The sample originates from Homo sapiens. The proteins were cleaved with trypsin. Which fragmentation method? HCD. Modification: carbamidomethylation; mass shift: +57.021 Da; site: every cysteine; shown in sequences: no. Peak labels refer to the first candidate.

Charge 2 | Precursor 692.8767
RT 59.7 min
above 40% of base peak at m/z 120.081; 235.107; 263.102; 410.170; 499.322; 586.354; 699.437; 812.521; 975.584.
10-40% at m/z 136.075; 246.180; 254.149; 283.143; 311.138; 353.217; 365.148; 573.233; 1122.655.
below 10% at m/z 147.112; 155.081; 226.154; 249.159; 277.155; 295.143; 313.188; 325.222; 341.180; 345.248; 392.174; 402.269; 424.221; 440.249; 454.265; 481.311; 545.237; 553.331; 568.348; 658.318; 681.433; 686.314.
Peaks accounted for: Imm-F at 120.081 | Imm-Y at 136.075 | y_1 at 147.112 | internal PG at 155.081 | a_2 at 235.107 | y_2 at 246.180 | internal YI-CO at 249.159 | internal PGV at 254.149 | b_2 at 263.102 | internal YI at 277.155 | internal FY-CO at 283.143 | internal FF at 295.143 | internal FY at 311.138 | internal SPGV at 341.180 | y_3 at 345.248 | internal PGVV at 353.217 | y_4 at 402.269 | b_3 at 410.170 | internal FYI at 424.221 | y_5 at 499.322 | a_4 at 545.237 | y_6-H2O at 568.348 | b_4 at 573.233 | y_6 at 586.354 | a_5 at 658.318 | y_7-H2O at 681.433 | b_5 at 686.314 | y_7 at 699.437 | y_8 at 812.521 | y_9 at 975.584 | y_10 at 1122.655
What it could be:
- DFFYIISPGVVK [99%]
Modifications: none
Chemical formula: C69H101N13O17
Theoretical neutral mass: 1383.7438 Da
Intensity explained: 94%
Source protein: Polypeptide N-acetylgalactosaminyltransferase 13 (GALNT13, Q8IUC8)
Taxon: Homo sapiens
Neutral mass: 1383.739 Da